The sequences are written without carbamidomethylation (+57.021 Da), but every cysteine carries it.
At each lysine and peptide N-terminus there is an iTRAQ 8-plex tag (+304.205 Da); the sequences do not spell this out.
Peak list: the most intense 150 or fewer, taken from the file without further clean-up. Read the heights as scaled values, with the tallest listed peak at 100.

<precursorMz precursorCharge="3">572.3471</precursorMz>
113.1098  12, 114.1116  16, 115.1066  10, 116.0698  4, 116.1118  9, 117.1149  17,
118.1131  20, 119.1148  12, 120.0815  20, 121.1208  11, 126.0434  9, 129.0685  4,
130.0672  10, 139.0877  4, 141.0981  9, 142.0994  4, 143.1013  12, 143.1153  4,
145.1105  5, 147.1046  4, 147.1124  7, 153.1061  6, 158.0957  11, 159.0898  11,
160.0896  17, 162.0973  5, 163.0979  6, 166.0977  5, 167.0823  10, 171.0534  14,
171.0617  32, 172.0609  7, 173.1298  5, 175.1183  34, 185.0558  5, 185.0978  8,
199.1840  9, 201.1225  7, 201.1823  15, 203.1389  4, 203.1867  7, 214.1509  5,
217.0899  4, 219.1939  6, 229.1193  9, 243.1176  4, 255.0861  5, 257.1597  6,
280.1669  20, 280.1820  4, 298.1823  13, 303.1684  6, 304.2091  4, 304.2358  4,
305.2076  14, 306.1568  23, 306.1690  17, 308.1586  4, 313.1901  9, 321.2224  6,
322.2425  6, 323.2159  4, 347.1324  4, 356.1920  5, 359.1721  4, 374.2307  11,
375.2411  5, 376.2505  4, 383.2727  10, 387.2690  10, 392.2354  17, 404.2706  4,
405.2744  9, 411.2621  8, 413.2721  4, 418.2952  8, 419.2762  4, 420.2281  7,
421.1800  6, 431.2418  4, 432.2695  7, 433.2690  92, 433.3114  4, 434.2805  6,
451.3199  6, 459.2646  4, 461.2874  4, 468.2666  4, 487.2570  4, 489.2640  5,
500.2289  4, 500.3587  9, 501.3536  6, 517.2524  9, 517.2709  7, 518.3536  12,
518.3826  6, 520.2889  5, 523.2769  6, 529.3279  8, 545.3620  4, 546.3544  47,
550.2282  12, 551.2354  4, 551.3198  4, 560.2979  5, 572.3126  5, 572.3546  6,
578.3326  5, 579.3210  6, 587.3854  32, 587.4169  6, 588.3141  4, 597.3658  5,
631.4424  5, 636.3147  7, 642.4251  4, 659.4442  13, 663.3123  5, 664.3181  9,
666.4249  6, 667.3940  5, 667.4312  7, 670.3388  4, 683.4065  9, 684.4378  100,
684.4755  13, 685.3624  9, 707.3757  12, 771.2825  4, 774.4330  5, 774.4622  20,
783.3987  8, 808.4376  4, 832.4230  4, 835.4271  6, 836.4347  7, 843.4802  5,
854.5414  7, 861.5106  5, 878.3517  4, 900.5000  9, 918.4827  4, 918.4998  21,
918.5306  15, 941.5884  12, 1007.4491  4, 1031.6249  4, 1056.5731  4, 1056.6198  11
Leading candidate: QLLDSGLPSLLVR
Est. probability: 0.99
Error: -5.9 ppm | Share of listed intensity explained: 42% | Bonds covered: 11 of 12 | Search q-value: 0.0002 | Species: Mus musculus
Peaks accounted for: [(684.4378, "y6"), (433.2690, "b1"), (546.3544, "b2"), (175.1183, "y1"), (587.3854, "y5"), (774.4622, "b4"), (118.1131, "tag reporter"), (117.1149, "tag reporter"), (114.1116, "tag reporter"), (918.5306, "b6"), (659.4442, "b3"), (119.1148, "tag reporter"), (113.1098, "tag reporter"), (518.3536, "a2"), (941.5884, "y9"), (121.1208, "tag reporter"), (1056.6198, "y10"), (115.1066, "tag reporter"), (387.2690, "y3"), (900.5000, "b6-H2O"), (500.3587, "y4"), (116.1118, "tag reporter"), (229.1193, "int. LD"), (405.2744, "a1"), (529.3279, "b2-NH3"), (411.2621, "int. LPSL"), (201.1225, "int. SL"), (854.5414, "y8"), (666.4249, "y6-H2O"), (257.1597, "y2-NH3"), (631.4424, "a3"), (173.1298, "int. SL-CO"), (843.4802, "b5-H2O"), (861.5106, "b5"), (520.2889, "y10-NH3^2"), (413.2721, "int. SLLV")]

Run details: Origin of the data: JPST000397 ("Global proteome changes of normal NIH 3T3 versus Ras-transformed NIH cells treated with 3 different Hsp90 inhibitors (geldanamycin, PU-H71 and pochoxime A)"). Species of origin: Mus musculus. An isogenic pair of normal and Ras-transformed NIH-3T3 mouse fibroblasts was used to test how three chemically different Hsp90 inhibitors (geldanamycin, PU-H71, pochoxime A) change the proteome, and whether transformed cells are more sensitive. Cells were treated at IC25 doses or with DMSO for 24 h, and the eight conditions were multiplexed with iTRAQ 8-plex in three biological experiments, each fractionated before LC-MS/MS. The sample: material: cultured fibroblast cells; time: 24 h treatment; medium: DMEM with 10% fetal bovine serum; mixed in run: normal NIH-3T3 and Ras-transformed NIH-3T3 cells treated with vehicle (DMSO), geldanamycin, PU-H71 or pochoxime A. The proteins underwent trypsin digestion. Data acquired on TripleTOF 5600.